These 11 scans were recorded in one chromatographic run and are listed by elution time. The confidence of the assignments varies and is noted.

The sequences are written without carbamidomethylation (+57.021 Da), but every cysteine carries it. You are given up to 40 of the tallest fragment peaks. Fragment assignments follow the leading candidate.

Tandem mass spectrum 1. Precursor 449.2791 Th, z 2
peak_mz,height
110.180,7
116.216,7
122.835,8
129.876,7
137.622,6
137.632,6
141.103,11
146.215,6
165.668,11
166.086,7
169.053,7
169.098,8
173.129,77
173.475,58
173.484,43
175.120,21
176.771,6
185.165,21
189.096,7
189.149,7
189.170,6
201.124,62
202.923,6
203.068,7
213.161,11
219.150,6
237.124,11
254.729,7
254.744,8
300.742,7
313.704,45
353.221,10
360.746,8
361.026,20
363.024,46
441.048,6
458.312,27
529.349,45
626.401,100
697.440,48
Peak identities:
175.12	y1 +R
458.31	y4 +LAV
529.35	y5 +A
626.40	y6 +P
313.70	y6++
697.44	y7 +A
201.12	b2 +SL
173.13	a2
141.10	int AP-CO
169.10	int AP
353.22	int LAPA
Peptide: SLAPALAVR
How sure: near certain
Also possible: nothing close
Mods: none; Calculated mass: 896.5444 Da; Share of listed intensity explained: 56%

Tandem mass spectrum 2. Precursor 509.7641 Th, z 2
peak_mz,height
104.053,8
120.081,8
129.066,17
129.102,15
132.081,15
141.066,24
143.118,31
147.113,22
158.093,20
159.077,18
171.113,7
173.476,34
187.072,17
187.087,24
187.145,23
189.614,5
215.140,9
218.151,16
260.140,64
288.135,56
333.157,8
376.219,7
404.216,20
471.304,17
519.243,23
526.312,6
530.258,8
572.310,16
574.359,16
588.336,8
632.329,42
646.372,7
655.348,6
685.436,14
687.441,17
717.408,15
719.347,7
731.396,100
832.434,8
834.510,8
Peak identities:
147.11	y1 +K
218.15	y2 +A
404.22	y4 +GE
519.24	y5 +D
632.33	y6 +I
731.40	y7 +V
288.14	b2 +TW
129.10	y1-H2O
260.14	a2
159.08	int GE-CO
187.07	int GE
Peptide: TWVIDGEAK
How sure: near certain
Also possible: nothing close
Mods: none; Calculated mass: 1017.5131 Da; Share of listed intensity explained: 50%
Probable second peptide in the scan: NAFIVVTQK/2 at m/z 510.30, with b3 333.16, y3 376.22, y5 574.36, y6 687.44, y7 834.51

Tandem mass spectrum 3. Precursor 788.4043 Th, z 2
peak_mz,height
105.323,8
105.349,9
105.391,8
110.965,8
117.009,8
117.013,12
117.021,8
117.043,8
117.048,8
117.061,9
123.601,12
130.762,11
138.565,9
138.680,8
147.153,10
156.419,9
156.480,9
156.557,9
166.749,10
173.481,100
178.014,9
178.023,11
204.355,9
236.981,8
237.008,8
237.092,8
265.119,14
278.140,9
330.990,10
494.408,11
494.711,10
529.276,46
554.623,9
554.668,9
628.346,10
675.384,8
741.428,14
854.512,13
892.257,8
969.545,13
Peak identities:
529.28	y4
628.35	y5 +V
741.43	y6 +L
854.51	y7 +I
969.55	y8 +D
265.12	a2
Peptide: EYVNTDILVPEQR
How sure: very likely
Also possible: nothing close
Mods: none; Calculated mass: 1574.7940 Da; Share of listed intensity explained: 22%

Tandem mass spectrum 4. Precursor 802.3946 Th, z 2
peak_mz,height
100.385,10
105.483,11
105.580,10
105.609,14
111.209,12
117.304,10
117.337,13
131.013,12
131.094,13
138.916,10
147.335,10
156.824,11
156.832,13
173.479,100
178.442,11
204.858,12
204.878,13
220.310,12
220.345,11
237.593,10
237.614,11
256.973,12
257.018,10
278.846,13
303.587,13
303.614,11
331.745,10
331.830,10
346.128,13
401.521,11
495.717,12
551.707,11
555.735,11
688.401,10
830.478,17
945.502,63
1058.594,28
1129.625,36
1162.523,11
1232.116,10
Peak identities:
688.40	y6
830.48	y8 +AA
945.50	y9 +D
1058.59	y10 +L
1129.63	y11 +A
346.13	b3 +TDE
Peptide: TDEEALDAALVTAER
How sure: very likely
Also possible: nothing close
Mods: none; Calculated mass: 1602.7737 Da; Share of listed intensity explained: 26%

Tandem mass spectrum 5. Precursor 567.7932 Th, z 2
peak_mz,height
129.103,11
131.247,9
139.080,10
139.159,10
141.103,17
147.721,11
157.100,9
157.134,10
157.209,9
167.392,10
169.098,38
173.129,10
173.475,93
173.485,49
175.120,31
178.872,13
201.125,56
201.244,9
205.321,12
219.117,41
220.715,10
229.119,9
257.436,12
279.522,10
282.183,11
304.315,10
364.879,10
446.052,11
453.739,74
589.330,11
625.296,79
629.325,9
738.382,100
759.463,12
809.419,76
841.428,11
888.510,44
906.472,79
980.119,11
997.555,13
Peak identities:
175.12	y1 +R
625.30	y5
738.38	y6 +L
809.42	y7 +A
906.47	y8 +P
453.74	y8++
229.12	b2 +DL
201.13	a2
141.10	int PA-CO
169.10	int PA
282.18	int LPA
Peptide: DLPALSTFDR
How sure: near certain
Also possible: nothing close
Mods: none; Calculated mass: 1133.5717 Da; Share of listed intensity explained: 54%

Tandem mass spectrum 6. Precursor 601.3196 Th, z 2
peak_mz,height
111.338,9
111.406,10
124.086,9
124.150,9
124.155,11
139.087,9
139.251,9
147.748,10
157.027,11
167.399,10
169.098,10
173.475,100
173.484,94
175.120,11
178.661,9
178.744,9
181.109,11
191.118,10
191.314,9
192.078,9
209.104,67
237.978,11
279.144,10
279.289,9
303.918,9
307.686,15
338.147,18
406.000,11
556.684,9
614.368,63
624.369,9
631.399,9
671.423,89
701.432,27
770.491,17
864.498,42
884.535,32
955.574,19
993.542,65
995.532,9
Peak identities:
175.12	y1 +R
701.43	y7
864.50	y8 +Y
993.54	y9 +E
209.10	b2 +AH
338.15	b3 +E
181.11	a2
Peptide: AHEYASILAAR
How sure: very likely
Also possible: nothing close
Mods: none; Calculated mass: 1200.6251 Da; Share of listed intensity explained: 27%

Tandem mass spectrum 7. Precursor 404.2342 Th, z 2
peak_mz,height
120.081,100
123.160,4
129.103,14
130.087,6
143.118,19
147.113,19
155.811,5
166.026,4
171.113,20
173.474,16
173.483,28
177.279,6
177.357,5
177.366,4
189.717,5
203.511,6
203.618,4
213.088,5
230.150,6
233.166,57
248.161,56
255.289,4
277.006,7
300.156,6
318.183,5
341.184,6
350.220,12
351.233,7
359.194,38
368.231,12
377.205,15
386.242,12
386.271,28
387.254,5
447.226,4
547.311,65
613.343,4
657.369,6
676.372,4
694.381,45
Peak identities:
147.11	y1 +K
248.16	y2 +T
377.21	y3 +E
547.31	y5 +GI
694.38	y6 +F
318.18	b3 +LFG
129.10	y1-H2O
130.09	y1-NH3
230.15	y2-H2O
359.19	y3-H2O
676.37	y6-H2O
233.17	a2
143.12	int GI-CO
171.11	int GI
300.16	int GIE
447.23	int FGIE
120.08	imm(F)
Peptide: LFGIETK
How sure: near certain
Also possible: nothing close
Mods: none; Calculated mass: 806.4538 Da; Share of listed intensity explained: 71%

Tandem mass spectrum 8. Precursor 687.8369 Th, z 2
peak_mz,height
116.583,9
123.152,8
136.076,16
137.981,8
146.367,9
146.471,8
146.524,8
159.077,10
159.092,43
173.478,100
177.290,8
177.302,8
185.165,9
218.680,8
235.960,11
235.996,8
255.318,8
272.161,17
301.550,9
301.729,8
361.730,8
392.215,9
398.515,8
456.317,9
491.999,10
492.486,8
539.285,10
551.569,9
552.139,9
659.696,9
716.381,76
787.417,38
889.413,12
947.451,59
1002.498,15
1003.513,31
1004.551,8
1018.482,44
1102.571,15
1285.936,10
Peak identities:
716.38	y6
787.42	y7 +A
947.45	y8 +C
1018.48	y9 +A
159.09	imm(W)
Peptide: IGWACAPAELMR
How sure: very likely
Also possible: nothing close
Mods: only the fixed ones; Calculated mass: 1373.6584 Da; Share of listed intensity explained: 36%

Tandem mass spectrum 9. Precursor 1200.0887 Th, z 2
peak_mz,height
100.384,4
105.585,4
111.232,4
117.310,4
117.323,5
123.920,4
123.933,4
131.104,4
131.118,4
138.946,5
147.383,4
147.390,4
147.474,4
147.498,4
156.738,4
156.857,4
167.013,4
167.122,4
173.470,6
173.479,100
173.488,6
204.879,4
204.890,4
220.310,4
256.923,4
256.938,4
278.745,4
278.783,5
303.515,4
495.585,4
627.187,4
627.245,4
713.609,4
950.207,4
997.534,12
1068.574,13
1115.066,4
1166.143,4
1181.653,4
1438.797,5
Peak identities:
997.53	y9
1068.57	y10 +A
1181.65	y11 +I
1438.80	y14 +GTV
627.25	b6-NH3
Peptide: ANQLGCDMAGTVIAPDDAPLITR
How sure: toss-up
Also possible: nothing close

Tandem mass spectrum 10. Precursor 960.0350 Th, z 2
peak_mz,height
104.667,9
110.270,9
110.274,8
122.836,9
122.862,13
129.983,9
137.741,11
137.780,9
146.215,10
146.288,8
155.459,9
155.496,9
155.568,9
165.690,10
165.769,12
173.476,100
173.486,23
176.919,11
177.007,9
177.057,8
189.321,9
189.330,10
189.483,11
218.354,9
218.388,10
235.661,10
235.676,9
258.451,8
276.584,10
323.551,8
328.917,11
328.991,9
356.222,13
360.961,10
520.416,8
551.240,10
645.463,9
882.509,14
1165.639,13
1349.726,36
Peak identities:
882.51	y8
1165.64	y10 +PW
1349.73	y12 +PS
356.22	b3 +LIE
Peptide: LIEITPSPWPGITPELR
How sure: very likely
Also possible: nothing close
Mods: none; Calculated mass: 1918.0564 Da; Share of listed intensity explained: 14%

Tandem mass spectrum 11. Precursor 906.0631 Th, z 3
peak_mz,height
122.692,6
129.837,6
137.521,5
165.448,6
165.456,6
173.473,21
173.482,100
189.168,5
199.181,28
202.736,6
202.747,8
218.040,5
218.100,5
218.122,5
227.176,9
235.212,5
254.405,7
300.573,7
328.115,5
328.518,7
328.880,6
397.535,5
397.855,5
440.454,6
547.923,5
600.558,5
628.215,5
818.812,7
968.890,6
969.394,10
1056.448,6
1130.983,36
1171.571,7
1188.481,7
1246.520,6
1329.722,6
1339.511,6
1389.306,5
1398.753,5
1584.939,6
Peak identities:
1339.51	y11
818.81	y13++ +CH
1130.98	y18++
1188.48	y19++ +D
227.18	b2 +LL
199.18	a2
328.12	int DPD
Peptide: LLNDPDIWLCHNCGTCSDLCPR
How sure: toss-up
Also possible: nothing close

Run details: The sample comes from Nitratidesulfovibrio vulgaris str. Hildenborough. The study examines how the sulfonamide antibiotic sulfamethoxazole (SMX) affects the physiology and proteome of the sulfate-reducing bacterium Nitratidesulfovibrio vulgaris Hildenborough, which transforms SMX anaerobically. Triplicate cultures grown on hydrogen plus acetate with sulfate, with or without 100 µM SMX, and SMX cultures grown with lactate and sulfate were harvested in stationary phase for label-free shotgun proteomics. Cell pellets freeze-thaw lysed, deoxycholate, DTT/IAA, in-solution trypsin digestion, BSA spike, C18 ziptip desalting; nanoLC C18 120-min gradient, Orbitrap Fusion positive mode, CID MS2 in ion trap, label-free. The sample: strain: Hildenborough DSM 644; material: whole cell pellet; treatment: no sulfamethoxazole; dose: 0 µM; medium: hydrogen, acetate, sulfate; time: day 31, late stationary phase; extract: tryptic digest of crude extract. Peptides were generated by digestion with trypsin. The measurements used Orbitrap Fusion as the mass spectrometer and HCD for fragmentation.